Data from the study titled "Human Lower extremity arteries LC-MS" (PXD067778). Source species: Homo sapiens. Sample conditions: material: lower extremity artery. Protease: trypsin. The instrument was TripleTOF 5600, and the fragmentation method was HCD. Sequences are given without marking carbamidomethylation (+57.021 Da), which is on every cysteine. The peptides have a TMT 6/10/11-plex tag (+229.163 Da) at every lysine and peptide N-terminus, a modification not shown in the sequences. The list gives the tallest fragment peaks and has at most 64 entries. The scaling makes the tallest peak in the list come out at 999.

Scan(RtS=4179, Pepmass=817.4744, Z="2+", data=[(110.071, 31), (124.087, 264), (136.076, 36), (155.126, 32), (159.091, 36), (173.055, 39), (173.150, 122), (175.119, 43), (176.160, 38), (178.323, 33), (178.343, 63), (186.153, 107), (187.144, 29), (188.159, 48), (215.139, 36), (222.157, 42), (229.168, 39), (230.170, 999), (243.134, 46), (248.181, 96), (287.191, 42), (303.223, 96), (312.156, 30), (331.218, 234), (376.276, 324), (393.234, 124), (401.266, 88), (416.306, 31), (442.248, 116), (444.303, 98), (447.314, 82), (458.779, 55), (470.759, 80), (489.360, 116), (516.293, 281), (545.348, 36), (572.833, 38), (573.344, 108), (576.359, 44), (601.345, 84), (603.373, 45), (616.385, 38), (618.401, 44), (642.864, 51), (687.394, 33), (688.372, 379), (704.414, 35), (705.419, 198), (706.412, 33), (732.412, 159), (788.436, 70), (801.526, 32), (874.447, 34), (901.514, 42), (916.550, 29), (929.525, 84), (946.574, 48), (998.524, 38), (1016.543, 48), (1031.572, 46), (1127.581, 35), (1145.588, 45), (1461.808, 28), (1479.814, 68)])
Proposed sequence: TLEDQLSELK
Assignment confidence: 50%
Close rivals: TLEDQLSEIK, probability 50%
The sequence fits with Ile and with Leu.
Ion assignments (first sequence): y(1) +K at 376.28; y(2) +L at 489.36; y(3) +E at 618.40; y(6) +QLS at 946.57; b(1) +T at 331.22; b(2) +L at 444.30; b(3) +E at 573.34; b(4) +D at 688.37; b(7) +QLS at 1016.54; b(8) +E at 1145.59; b(8)-H2O at 1127.58; a(1) at 303.22; a(2) at 416.31; a(3) at 545.35; cleaved tag at 230.17